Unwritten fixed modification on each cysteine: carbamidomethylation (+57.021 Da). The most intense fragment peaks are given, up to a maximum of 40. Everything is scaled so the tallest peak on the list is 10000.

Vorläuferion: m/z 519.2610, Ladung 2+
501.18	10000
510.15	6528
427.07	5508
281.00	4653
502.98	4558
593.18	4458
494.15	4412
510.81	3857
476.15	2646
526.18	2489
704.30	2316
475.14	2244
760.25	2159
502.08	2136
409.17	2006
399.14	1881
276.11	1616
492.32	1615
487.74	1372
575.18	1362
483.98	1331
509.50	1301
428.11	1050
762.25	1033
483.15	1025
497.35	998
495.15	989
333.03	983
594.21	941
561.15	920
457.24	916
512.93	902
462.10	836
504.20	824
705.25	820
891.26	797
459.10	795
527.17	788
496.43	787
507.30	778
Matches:
- ETTIVW(diox)EK, highly likely, 90%
Mods: dioxidation on W6
Calculated monoisotopic mass: 1036.5077 Da
Error: -0.2 ppm
Backbone bonds with an ion: 4 of 7
Protein's organism: Escherichia coli
Precursor neutral mass: 1036.507 Da
Order not shown by the fragments: E1-I4
Peak annotations: 276.11 (y2+); 427.07 (b4-H2O+); 428.11 (b4-H2O+ isotope); 476.15 (y3-H2O+); 494.15 (y3+); 495.15 (y3+ isotope); 510.15 (p-H2O++); 526.18 (b5-H2O+); 527.17 (b5-H2O+ isotope); 575.18 (y4-H2O+); 593.18 (y4+); 594.21 (y4+ isotope); 762.25 (b6+); 891.26 (b7+)

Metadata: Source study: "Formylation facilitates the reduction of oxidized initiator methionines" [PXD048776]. The sample originates from Escherichia coli. The study asks how formylation or acetylation of initiator methionines affects their oxidation and their enzymatic reduction by methionine sulfoxide reductases. These two runs appear to be in vitro assays of a formylated MobB N-terminal substrate reduced by MsrA or by MsrB. Protease used: trypsin. Fragmented by CID. MS2 resolution: low (0.5 m/z tolerance).